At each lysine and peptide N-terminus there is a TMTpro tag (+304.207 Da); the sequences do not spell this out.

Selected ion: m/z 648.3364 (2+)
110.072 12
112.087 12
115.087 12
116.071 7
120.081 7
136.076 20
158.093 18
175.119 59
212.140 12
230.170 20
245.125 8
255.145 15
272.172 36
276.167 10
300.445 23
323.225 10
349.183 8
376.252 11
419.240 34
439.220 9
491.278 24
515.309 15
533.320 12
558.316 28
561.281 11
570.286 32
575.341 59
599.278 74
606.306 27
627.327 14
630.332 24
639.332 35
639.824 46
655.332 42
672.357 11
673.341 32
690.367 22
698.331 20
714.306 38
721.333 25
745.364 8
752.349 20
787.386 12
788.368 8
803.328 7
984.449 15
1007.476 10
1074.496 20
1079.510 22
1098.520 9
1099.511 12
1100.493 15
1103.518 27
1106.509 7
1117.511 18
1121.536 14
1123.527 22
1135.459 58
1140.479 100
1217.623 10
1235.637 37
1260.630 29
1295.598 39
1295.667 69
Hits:
1. ADDDRFPR - confident
PTMs: only the fixed ones; Molecular formula: C49[13C]7H87N15[15N]2O18; Theoretical neutral mass: 1294.6591 Da; Intensity explained: 41%; Bond coverage: 7 of 7; Source protein: Eukaryotic translation initiation factor 3 subunit A (EIF3A, Q14152); Residues: 1152-1159; Measured neutral mass: 1294.658 Da; Residues the ladder does not order: none
Annotated peaks: 112.09: Imm-R-NH3; 120.08: Imm-F; 158.09: y1-NH3; 175.12: y1; 255.15: y2-NH3; 272.17: y2; 376.25: b1; 419.24: y3; 439.22: b5 2+; 491.28: b2; 558.32: y4-NH3; 561.28: b7 2+; 575.34: y4; 606.31: b3; 639.33: precursor-H2O 2+; 639.82: precursor-NH3 2+; 672.36: y5-H2O; 673.34: y5-NH3; 690.37: y5; 721.33: b4; 787.39: y6-H2O; 788.37: y6-NH3; 1007.48: b6-NH3; 1295.67: precursor

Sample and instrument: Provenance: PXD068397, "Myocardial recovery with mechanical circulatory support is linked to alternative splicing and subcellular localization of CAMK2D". The analysed material came from Homo sapiens. Protease used: trypsin. Measured on Q Exactive HF-X. Where isotope peaks gave a fragment's charge, it was converted to its singly charged m/z.